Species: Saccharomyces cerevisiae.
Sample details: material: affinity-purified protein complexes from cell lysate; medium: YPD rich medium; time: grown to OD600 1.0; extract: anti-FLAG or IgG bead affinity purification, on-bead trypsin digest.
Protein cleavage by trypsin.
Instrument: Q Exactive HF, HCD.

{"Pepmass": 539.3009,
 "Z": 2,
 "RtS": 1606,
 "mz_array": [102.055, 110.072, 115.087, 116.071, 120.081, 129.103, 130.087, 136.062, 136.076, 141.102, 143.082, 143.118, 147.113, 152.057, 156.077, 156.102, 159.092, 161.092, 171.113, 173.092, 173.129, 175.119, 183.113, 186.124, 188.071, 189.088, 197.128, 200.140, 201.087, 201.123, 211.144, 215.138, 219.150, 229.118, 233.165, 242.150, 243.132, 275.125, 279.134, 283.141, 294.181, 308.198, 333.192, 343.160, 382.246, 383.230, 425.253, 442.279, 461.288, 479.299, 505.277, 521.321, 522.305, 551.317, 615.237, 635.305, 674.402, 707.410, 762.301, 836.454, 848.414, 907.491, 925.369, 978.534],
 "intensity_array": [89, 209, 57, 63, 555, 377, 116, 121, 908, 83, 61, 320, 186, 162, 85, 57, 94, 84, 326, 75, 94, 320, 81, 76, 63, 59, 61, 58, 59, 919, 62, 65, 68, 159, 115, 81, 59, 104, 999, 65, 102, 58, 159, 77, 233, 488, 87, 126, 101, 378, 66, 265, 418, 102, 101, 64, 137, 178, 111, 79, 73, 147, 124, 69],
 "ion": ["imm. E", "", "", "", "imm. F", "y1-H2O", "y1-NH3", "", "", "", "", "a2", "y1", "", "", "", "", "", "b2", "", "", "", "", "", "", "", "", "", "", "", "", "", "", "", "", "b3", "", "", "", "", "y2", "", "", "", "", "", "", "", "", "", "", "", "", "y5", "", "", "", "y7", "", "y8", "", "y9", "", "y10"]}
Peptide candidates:
1. VAAEGVGSLFK	99%
Modifications: none
Formula: C49H80N12O15
Error: +0.6 ppm
Share of listed intensity explained: 24%
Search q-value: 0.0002
Species: Saccharomyces cerevisiae
Observed mass: 1076.587 Da
Specificity: one end was not made by the enzyme
Order not fixed by the main ion series: G5-V6, G7-L9